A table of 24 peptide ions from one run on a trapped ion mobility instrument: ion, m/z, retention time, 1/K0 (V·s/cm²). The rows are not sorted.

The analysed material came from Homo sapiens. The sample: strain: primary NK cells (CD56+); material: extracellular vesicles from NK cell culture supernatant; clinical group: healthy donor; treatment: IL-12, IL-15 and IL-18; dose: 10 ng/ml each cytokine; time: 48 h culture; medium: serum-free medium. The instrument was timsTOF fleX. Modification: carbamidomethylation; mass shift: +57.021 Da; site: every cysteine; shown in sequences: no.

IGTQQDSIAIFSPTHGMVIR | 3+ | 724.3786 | 35.9 min | 0.972
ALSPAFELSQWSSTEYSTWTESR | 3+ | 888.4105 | 51.6 min | 0.931
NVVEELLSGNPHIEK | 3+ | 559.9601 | 34.0 min | 0.856
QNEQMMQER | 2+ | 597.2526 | 8.5 min | 0.885
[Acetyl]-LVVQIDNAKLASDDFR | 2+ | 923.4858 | 42.3 min | 1.131
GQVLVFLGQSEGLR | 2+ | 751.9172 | 37.8 min | 1.019
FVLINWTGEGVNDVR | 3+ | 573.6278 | 43.4 min | 0.869
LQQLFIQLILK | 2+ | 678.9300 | 54.1 min | 0.993
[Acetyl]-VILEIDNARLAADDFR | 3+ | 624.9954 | 41.2 min | 0.885
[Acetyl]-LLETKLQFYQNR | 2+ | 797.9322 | 33.9 min | 1.060
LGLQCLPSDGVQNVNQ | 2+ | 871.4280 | 33.0 min | 1.083
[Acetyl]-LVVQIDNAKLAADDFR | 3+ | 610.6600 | 40.1 min | 0.877
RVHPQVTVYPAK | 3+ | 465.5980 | 9.4 min | 0.877
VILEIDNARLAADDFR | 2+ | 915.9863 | 38.9 min | 1.107
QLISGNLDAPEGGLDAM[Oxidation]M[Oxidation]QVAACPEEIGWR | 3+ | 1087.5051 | 42.7 min | 1.076
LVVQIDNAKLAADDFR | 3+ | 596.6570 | 31.4 min | 0.891
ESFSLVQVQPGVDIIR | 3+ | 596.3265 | 44.1 min | 0.895
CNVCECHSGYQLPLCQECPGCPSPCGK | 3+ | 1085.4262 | 24.1 min | 1.028
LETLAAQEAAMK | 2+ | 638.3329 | 22.3 min | 0.929
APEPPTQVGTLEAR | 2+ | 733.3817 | 20.4 min | 0.969
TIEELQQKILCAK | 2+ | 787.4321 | 26.5 min | 1.081
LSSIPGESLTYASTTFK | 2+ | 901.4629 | 34.0 min | 1.120
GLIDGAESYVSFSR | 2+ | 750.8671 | 37.3 min | 0.999
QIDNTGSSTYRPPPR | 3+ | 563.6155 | 9.6 min | 0.866